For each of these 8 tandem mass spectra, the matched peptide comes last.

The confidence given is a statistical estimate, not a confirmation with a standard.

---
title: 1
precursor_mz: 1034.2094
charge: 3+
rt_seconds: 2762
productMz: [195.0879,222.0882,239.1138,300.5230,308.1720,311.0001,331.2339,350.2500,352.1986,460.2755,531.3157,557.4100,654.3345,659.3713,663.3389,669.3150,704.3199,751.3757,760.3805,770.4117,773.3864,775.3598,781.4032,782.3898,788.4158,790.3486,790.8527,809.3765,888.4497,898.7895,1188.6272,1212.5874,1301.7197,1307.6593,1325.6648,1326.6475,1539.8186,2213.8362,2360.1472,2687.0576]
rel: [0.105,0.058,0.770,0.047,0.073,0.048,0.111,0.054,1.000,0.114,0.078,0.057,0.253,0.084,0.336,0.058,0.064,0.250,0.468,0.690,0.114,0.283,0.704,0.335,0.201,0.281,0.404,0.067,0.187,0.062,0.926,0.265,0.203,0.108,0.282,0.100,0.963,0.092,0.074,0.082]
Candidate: (+43.01)-VLFGVPGAFTPGC(+57.02)SKTHLPGFVEQAEALK (prob. 0.85)
Theoretical neutral mass: 3099.5852 Da; Bond coverage: 8 of 28; Protein match: Peroxiredoxin-5, mitochondrial (PRDX5, P30044); Species: Homo sapiens
Assigned peaks: 331.2339 = y3 | 352.1986 = int(THL) | 460.2755 = y4 | 531.3157 = y5 | 659.3713 = y6 | 770.4117 = y14^2 | 781.4032 = b15^2 | 788.4158 = y7 | 1188.6272 = y11 | 1301.7197 = y12 | 1539.8186 = y14

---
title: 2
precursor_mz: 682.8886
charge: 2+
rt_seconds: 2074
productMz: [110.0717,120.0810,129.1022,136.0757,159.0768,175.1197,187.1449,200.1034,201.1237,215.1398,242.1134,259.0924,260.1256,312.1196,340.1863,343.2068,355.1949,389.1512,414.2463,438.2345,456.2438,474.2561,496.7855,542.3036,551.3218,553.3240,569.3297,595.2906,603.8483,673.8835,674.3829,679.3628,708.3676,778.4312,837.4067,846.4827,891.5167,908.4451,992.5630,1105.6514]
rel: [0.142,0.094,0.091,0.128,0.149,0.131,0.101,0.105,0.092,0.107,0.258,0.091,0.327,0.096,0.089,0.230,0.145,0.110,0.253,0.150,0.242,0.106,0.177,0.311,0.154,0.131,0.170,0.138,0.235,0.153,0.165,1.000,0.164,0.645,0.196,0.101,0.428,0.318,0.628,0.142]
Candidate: SATLTLVHQAPAR (prob. 0.99)
Theoretical neutral mass: 1363.7572 Da; Bond coverage: 10 of 12; Protein match: ATP-dependent RNA helicase DDX24 (DDX24, Q9GZR7); Species: Homo sapiens
Assigned peaks: 110.0717 = imm(H) | 159.0768 = b2 | 175.1197 = y1 | 187.1449 = int(TL-28) | 200.1034 = int(QA) | 215.1398 = int(TL) | 242.1134 = b3-18 | 260.1256 = b3 | 340.1863 = y6^2 | 343.2068 = y3 | 355.1949 = b4-18 | 414.2463 = y4 | 456.2438 = b5-18 | 474.2561 = b5 | 496.7855 = y9^2 | 542.3036 = y5 | 553.3240 = y10^2 | 569.3297 = b6-18 | 603.8483 = y11^2 | 673.8835 = p-18^2 | 674.3829 = p-18^2 M+1 | 679.3628 = y6 | 778.4312 = y7 | 891.5167 = y8 | 992.5630 = y9 | 1105.6514 = y10

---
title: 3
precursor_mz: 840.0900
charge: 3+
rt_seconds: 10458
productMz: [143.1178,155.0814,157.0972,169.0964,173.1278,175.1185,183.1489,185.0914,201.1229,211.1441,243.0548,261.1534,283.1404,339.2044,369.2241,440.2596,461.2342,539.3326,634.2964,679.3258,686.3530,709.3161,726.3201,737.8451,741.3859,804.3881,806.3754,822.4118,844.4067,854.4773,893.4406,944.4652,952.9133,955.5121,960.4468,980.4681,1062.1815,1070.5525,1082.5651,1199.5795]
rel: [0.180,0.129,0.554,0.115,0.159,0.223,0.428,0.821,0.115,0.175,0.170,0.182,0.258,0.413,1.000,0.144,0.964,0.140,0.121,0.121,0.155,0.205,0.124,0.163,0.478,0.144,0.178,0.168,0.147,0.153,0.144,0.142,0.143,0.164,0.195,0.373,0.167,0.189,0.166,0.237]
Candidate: SAHTPSQIASPLQEDTLSDVAPPR via the M+1 peak (prob. 0.90)
Theoretical neutral mass: 2516.2507 Da; Bond coverage: 13 of 23; Protein match: Microtubule-associated protein 1B (MAP1B, P46821); Species: Homo sapiens
Assigned peaks: 175.1185 = y1 | 369.2241 = y3 | 440.2596 = y4 | 539.3326 = y5 | 709.3161 = b7 | 741.3859 = y7 | 804.3881 = b8-18 | 822.4118 = b8 | 854.4773 = y8 | 893.4406 = b9 | 955.5121 = y9 | 980.4681 = b10 | 1070.5525 = y10 | 1199.5795 = y11

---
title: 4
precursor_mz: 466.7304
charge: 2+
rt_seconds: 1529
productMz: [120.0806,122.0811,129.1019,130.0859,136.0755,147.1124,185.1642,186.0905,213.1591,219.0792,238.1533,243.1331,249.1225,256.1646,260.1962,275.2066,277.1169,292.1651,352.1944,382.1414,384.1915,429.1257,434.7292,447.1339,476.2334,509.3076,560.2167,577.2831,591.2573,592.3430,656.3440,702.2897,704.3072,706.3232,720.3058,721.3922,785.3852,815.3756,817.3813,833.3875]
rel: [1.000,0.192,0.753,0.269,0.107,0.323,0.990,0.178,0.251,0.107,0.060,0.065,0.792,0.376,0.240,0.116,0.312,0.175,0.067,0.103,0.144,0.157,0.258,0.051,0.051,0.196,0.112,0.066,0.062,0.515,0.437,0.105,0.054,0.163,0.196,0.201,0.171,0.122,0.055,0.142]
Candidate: FEM(+15.99)AYKK (prob. 0.99)
Theoretical neutral mass: 931.4473 Da; Bond coverage: 5 of 6; Protein match: Stress-70 protein, mitochondrial (HSPA9, P38646); Species: Homo sapiens
Assigned peaks: 120.0806 = imm(F) | 129.1019 = y1-18 | 130.0859 = y1-17 | 136.0755 = imm(Y) | 147.1124 = y1 | 249.1225 = a2 | 275.2066 = y2 | 277.1169 = b2 | 382.1414 = int(M(+15.99)AY) | 384.1915 = y6-18^2 | 434.7292 = p-64^2 | 509.3076 = y4 | 592.3430 = y5-64 | 656.3440 = y5 | 785.3852 = y6

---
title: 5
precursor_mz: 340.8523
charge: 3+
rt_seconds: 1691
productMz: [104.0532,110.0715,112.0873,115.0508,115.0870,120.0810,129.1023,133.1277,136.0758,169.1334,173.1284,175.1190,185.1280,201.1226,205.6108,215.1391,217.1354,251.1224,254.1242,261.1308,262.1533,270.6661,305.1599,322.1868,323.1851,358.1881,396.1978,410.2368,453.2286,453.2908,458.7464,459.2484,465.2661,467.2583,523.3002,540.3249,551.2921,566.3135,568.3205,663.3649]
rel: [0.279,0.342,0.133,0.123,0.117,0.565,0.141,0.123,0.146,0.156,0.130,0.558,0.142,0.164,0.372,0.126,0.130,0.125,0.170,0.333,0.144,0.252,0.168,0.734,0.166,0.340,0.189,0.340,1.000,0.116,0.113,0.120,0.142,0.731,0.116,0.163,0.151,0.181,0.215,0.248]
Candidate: SNRPIMFR (prob. 0.99)
Theoretical neutral mass: 1019.5335 Da; Bond coverage: 7 of 7; Protein match: Ras GTPase-activating protein-binding protein 1 (G3BP1, Q13283); Species: Homo sapiens
Assigned peaks: 104.0532 = imm(M) | 112.0873 = imm(R-17) | 120.0810 = imm(F) | 175.1190 = y1 | 305.1599 = y2-17 | 322.1868 = y2 | 410.2368 = y6^2 | 453.2286 = y3 | 458.7464 = y7-17^2 | 459.2484 = y7-17^2 M+1 | 467.2583 = y7^2 | 540.3249 = a5 | 551.2921 = b5-17 | 566.3135 = y4 | 568.3205 = b5 | 663.3649 = y5

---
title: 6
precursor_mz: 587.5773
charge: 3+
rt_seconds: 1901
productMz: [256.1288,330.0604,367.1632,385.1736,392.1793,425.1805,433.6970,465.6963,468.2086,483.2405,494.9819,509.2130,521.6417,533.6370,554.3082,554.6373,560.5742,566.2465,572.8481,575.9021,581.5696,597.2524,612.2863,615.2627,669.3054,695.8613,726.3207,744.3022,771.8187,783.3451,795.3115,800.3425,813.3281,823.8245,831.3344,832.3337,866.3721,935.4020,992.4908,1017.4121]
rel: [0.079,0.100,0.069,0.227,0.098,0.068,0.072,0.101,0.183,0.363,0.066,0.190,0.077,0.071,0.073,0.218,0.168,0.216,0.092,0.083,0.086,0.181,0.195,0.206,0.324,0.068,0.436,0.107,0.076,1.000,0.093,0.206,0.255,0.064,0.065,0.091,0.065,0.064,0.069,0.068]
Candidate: PGTETEESM(+15.99)GGGEGNHR (prob. 0.99)
Theoretical neutral mass: 1759.7068 Da; Bond coverage: 11 of 16; Protein match: Nucleoprotein TPR (TPR, P12270); Species: Homo sapiens
Assigned peaks: 256.1288 = b3 | 367.1632 = b4-18 | 385.1736 = b4 | 392.1793 = y8^2 | 433.6970 = y9-64^2 | 465.6963 = y9^2 | 468.2086 = b5-18 | 483.2405 = y4 | 509.2130 = y10^2 | 566.2465 = p-64^3 | 581.5696 = p-18^3 | 597.2524 = b6-18 | 612.2863 = y5 | 615.2627 = b6 | 669.3054 = y6 | 726.3207 = y7 | 744.3022 = b7 | 783.3451 = y8 | 795.3115 = y15-17^2 | 813.3281 = b8-18 | 823.8245 = y16-17^2 | 831.3344 = b8 | 832.3337 = y16^2 | 1017.4121 = y10

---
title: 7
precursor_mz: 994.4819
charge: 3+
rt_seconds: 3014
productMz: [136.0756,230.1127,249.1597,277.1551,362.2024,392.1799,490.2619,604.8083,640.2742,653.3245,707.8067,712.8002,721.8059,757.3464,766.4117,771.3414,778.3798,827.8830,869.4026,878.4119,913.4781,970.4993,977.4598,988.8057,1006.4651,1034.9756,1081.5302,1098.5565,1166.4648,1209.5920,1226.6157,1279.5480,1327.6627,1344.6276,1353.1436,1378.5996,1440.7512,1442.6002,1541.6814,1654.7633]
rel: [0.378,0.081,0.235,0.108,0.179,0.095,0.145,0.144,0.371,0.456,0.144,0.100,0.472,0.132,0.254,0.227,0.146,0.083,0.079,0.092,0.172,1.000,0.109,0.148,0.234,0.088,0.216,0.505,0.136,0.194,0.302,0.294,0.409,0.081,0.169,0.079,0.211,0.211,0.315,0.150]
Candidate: YLDSEEERQEYVLTQQGFIYQGSAK (prob. 0.99)
Theoretical neutral mass: 2980.4090 Da; Bond coverage: 14 of 24; Protein match: Protein-glutamine gamma-glutamyltransferase 2 (TGM2, P21980); Species: Homo sapiens
Assigned peaks: 136.0756 = imm(Y) | 230.1127 = int(TQ) | 249.1597 = a2 | 277.1551 = b2 | 362.2024 = y4 | 392.1799 = b3 | 490.2619 = y5 | 604.8083 = y11-18^2 | 640.2742 = b10^2 | 653.3245 = y6 | 712.8002 = b11-18^2 | 721.8059 = b11^2 | 766.4117 = y7 | 771.3414 = b12^2 | 827.8830 = b13^2 | 869.4026 = b14-18^2 | 878.4119 = b14^2 | 913.4781 = y8 | 970.4993 = y9 | 988.8057 = p-17^3 | 1006.4651 = b16^2 | 1034.9756 = b17^2 | 1081.5302 = y10-17 | 1098.5565 = y10 | 1209.5920 = y11-17 | 1226.6157 = y11 | 1279.5480 = b10 | 1327.6627 = y12 | 1344.6276 = y23-17^2 | 1353.1436 = y23^2 | 1440.7512 = y13 | 1442.6002 = b11 | 1541.6814 = b12 | 1654.7633 = b13

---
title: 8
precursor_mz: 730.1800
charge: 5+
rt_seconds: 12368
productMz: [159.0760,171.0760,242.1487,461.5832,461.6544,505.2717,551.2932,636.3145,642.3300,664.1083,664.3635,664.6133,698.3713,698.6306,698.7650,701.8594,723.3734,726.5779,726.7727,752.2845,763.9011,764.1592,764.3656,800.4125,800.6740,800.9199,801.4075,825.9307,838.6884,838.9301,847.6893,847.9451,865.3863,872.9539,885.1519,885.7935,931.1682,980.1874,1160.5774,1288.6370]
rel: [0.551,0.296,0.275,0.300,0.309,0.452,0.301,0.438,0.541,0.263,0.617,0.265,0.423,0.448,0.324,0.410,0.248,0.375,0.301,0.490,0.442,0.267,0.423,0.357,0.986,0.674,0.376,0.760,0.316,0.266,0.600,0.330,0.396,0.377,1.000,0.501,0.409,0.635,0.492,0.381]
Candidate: SATSTFNFHPNVRPVPLELHIQGFNISHTQTR via the M+1 peak (prob. 0.85)
Theoretical neutral mass: 3644.8600 Da; Bond coverage: 7 of 31; Protein match: U5 small nuclear ribonucleoprotein 200 kDa helicase (SNRNP200, O75643); Species: Homo sapiens
Assigned peaks: 159.0760 = b2 | 505.2717 = y4 | 551.2932 = y14^3 | 636.3145 = y11-17^2 | 642.3300 = y5 | 726.5779 = p-17^5 | 726.7727 = p-17^5 M+1 | 885.1519 = y23^3 | 1160.5774 = y10 | 1288.6370 = y11

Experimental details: The specimen is from Homo sapiens. Fragmentation: HCD.